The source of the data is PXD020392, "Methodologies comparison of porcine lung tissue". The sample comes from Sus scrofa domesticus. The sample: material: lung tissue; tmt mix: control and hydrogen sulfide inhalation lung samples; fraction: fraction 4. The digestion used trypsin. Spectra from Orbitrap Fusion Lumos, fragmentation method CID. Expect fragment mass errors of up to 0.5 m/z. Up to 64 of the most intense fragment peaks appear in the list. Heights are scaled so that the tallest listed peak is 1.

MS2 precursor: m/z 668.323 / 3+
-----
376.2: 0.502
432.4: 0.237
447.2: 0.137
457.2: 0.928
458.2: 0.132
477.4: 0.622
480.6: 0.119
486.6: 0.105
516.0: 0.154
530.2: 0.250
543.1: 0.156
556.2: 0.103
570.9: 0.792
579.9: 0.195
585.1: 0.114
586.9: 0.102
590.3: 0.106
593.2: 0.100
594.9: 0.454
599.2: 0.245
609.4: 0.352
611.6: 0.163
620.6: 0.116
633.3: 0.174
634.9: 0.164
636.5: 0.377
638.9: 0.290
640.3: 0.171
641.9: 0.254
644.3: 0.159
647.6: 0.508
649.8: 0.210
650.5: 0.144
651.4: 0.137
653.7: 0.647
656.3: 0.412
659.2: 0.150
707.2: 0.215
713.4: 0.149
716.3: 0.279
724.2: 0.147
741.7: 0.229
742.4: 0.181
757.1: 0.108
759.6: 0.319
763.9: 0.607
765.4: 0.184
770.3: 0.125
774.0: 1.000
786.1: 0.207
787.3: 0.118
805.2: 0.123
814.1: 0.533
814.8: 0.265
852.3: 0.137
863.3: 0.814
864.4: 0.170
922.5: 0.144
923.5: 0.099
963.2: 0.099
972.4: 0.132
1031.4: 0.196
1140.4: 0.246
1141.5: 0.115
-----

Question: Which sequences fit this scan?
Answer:
1. (tmt)-DGQWFPAWDDVPQGR, probability 99%

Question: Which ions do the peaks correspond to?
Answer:
b11²⁺: 774.0
y4: 457.2
b5: 863.3
y10²⁺: 570.9
b8²⁺: 609.4
b4: 716.3
b3: 530.2
y10: 1140.4
b7: 1031.4
b5 iso1: 864.4
y11²⁺: 644.3
b10²⁺: 724.2
y8: 972.4
y4 iso1: 458.2
y10 iso1: 1141.5
y8²⁺: 486.6
y5: 556.2

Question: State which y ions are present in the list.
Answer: y4, y5, y8, y10 and y11.

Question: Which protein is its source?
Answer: tRNA (cytosine(34)-C(5))-methyltransferase (NSUN2, A0A5G2QSP5), residues 567 to 581 (shared; other genes: 16).